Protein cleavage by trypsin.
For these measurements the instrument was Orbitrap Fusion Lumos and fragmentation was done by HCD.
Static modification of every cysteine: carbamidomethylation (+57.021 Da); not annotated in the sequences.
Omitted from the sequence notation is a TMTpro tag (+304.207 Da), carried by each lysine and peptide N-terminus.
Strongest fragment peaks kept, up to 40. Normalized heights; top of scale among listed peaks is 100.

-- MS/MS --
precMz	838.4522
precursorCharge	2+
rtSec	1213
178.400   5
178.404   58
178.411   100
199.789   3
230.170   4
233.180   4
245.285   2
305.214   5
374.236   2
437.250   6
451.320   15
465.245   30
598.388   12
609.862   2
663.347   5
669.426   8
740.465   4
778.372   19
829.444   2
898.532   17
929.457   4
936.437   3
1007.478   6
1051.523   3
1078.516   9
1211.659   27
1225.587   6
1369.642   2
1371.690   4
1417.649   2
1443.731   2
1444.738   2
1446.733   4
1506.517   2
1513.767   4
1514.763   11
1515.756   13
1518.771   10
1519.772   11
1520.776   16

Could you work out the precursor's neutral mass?
Take the m/z, subtract 1.00728, multiply what remains by 2, and you get 1674.890 Da.

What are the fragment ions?
451.320: y(1)
598.388: y(2)
669.426: y(3)
740.465: y(4)
898.532: y(6)
1211.659: y(9)
465.245: b(1)
663.347: b(3)
778.372: b(4)
936.437: b(6)
1007.478: b(7)
1078.516: b(8)
1225.587: b(9)
437.250: a(1)
829.444: precursor-H2O^2
305.214: tag ion

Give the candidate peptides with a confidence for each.
CPTDGTAAFK (0.99)

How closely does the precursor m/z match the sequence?
The calculated value is m/z 838.4521, and the resulting error is +0.1 ppm.